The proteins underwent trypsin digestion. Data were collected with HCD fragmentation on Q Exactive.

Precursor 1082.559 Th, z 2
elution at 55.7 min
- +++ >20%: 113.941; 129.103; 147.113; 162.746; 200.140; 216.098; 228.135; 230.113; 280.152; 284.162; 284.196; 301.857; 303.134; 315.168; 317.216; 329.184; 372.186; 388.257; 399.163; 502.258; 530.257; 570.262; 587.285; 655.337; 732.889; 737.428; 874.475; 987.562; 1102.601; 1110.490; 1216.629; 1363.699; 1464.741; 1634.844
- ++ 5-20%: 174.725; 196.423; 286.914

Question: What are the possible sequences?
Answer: SQSNLGITFNDLHSYVAGLK
Certainty: 0.99
Not ruled out: -

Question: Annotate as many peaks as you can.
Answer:
1464.741  y13
216.098  b2
1634.844  y15
530.257  b5
388.257  y4
399.163  b4-H2O
737.428  y7
874.475  y8
1363.699  y12
1216.629  y11
1102.601  y10
284.196  internal-LGI
147.113  y1
987.562  y9
502.258  a5
317.216  y3
372.186  internal-SNLG
587.285  b6
129.103  y1-H2O
315.168  internal-SNL
200.140  internal-NL-CO
228.135  internal-NL
570.262  b6-NH3
732.889  y13++
303.134  b3